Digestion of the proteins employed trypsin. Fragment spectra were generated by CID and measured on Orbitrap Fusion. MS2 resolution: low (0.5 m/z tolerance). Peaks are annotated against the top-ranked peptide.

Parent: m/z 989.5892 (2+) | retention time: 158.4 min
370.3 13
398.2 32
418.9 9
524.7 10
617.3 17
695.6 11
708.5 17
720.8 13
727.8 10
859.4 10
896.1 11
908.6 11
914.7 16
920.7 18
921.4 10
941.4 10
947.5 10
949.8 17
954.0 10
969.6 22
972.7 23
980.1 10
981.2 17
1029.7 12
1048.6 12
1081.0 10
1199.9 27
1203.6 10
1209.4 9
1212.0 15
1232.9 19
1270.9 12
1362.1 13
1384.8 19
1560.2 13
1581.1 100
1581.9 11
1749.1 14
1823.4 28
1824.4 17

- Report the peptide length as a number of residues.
  It has 17 residues.

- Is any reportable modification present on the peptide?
  Yes. Modification entry: a TMT 6/10/11-plex tag on the N-terminus.

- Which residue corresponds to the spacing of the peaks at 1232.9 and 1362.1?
  Peak-to-peak difference 129.2; matches glutamate (E), residue mass 129.0.

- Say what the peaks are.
  1581.1 -> y15, 398.2 -> b2, 1199.9 -> y11, 1384.8 -> y13, 1232.9 -> b11, 708.5 -> b5, 617.3 -> y5, 949.8 -> b8, 1362.1 -> b12, 370.3 -> a2, 1560.2 -> b14, 1029.7 -> y9, 1270.9 -> y12, 1048.6 -> b9, 859.4 -> y7

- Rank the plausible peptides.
  - (+229.16)-PAPVNAGIVALEVVFPR	firm

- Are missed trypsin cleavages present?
  Missed cleavages: none.

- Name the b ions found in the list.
  b2, b5, b8, b9, b11, b12 and b14.

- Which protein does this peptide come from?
  Narbonolide/10-deoxymethynolide synthase PikA1 (PAPYR_8948, A0ABQ8U9J5), residues 6699 to 6715.